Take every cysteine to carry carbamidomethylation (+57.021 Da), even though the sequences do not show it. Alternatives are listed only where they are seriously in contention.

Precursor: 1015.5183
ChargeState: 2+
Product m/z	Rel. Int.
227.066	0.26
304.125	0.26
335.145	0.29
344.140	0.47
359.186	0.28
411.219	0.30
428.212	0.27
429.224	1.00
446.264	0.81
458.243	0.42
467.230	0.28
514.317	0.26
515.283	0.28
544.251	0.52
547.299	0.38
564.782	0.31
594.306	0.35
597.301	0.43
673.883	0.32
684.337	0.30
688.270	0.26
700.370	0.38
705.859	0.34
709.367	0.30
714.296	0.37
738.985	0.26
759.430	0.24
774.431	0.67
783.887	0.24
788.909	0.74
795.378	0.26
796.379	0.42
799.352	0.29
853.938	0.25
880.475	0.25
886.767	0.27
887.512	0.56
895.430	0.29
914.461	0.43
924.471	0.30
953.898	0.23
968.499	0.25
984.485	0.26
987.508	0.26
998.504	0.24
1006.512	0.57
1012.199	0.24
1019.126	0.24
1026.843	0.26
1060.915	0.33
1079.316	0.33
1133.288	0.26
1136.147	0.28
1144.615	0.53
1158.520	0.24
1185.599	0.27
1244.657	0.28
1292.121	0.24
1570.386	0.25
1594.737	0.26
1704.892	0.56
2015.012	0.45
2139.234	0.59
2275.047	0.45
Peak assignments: [(446.264, "y4"), (774.431, "y7"), (887.512, "y8"), (1244.657, "y11"), (344.140, "b3"), (429.224, "y4-17"), (1006.512, "prec-18^2")]
Hits:
1. VDEITDLNDQLQSLEVAK (confidence 0.90)
Modifications: none; Monoisotopic mass: 2029.0215 Da; Precursor error: +0.3 ppm; Cleavages seen: 5 of 17; Neutral mass: 2029.022 Da

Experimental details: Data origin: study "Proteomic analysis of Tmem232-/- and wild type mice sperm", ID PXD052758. Source species: Mus musculus. Recorded for this sample: material: sperm from caudal epididymis; time: 8 weeks old; multiplexed genotypes: Tmem232 knockout and wild type. Protease for the digest: trypsin. The spectra were recorded on timsTOF Pro. These are deconvoluted peaks, so an ion of higher charge, the precursor included, can appear at its 1+ m/z.